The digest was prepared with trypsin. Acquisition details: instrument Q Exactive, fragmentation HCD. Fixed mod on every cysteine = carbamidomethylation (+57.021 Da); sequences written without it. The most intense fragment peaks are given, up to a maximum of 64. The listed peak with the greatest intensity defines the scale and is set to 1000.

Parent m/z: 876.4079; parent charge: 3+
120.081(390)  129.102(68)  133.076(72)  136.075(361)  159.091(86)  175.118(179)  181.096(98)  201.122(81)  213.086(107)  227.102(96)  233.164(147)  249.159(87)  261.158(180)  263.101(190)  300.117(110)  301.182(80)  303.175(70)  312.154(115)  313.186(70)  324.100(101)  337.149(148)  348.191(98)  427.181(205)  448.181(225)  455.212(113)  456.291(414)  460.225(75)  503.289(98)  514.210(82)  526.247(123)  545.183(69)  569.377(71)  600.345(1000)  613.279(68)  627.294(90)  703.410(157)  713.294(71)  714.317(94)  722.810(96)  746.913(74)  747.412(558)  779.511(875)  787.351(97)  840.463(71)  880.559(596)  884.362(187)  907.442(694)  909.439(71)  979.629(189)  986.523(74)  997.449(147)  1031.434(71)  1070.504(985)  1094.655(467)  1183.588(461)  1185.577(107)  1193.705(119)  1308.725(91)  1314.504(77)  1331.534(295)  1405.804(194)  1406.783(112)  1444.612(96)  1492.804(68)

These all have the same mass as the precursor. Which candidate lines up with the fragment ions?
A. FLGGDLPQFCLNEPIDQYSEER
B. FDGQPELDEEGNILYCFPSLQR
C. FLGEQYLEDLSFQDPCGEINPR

Option B, FDGQPELDEEGNILYCFPSLQR. Tally of matched b and y ions: 2 for A, 14 for B and 2 for C.

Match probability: 0.99
Matched peaks: 120.081 imm(F), 136.075 imm(Y), 175.118 y1+, 201.122 int SL, 227.102 int PE, 263.101 b2+, 303.175 y2+, 324.100 int YC, 448.181 b4+, 455.212 int PELD, 503.289 y4+, 600.345 y5+, 713.294 int PELDEE, 747.412 y6+, 787.351 b7+, 907.442 y7+, 1031.434 b9+, 1070.504 y8+, 1183.588 y9+, 1314.504 b12-NH3+, 1331.534 b12+, 1444.612 b13+
Apparently also in the isolation window: FLSPDVDVTPIIPALR, charge 2, m/z 877.00; its peaks: 261.158 b2+, 348.191 b3+, 456.291 y4+, 569.377 y5+, 779.511 y7+, 880.559 y8+, 979.629 y9+, 1094.655 y10+, 1405.804 y13+